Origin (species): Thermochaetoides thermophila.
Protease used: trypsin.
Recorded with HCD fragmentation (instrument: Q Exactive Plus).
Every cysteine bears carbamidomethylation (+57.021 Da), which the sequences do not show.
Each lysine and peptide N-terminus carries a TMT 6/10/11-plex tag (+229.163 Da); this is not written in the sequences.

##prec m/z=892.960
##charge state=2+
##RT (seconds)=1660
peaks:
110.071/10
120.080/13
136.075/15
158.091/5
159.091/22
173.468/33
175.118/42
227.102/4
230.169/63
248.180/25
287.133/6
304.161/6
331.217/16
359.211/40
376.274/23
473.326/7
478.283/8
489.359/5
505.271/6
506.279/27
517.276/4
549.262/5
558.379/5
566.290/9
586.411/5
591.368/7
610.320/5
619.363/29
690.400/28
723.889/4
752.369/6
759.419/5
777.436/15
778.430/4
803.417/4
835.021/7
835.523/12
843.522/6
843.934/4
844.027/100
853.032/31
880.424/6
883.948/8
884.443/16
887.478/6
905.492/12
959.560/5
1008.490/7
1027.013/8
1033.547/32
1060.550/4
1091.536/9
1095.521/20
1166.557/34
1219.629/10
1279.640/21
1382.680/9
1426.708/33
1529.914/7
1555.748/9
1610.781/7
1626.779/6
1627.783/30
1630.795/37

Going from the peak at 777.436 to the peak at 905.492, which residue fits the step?
The gap is 128.056, which matches glutamine (Q), residue mass 128.059.

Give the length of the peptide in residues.
Residues: 12.

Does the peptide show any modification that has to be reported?
No, there is none to report.

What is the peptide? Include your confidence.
{"EFLASQQWYVER": "99%"}

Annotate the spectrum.
  230.169 whole tag
  175.118 y1
  359.211 b1
  1166.557 y9
  1426.708 y11
  1033.547 b7
  619.363 b3
  690.400 b4
  506.279 b2
  159.091 W immonium
  1279.640 y10
  1095.521 y8
  331.217 a1
  884.443 prec-NH3²⁺
  136.075 Y immonium
  777.436 b5
  120.080 F immonium
  905.492 b6
  1219.629 b8
  1382.680 b9
  566.290 y4
  478.283 a2
  883.948 prec-H2O²⁺
  591.368 a3
  1008.490 y7
  887.478 b6-H2O
  752.369 y5
  304.161 y2
  880.424 y6
  287.133 y2-NH3
  759.419 b5-H2O
  549.262 y4-NH3
  158.091 y1-NH3

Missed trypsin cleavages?
None present.

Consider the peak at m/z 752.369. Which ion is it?
Identity of m/z 752.369: y5 - the last 5 residues (WYVER), charge 1+.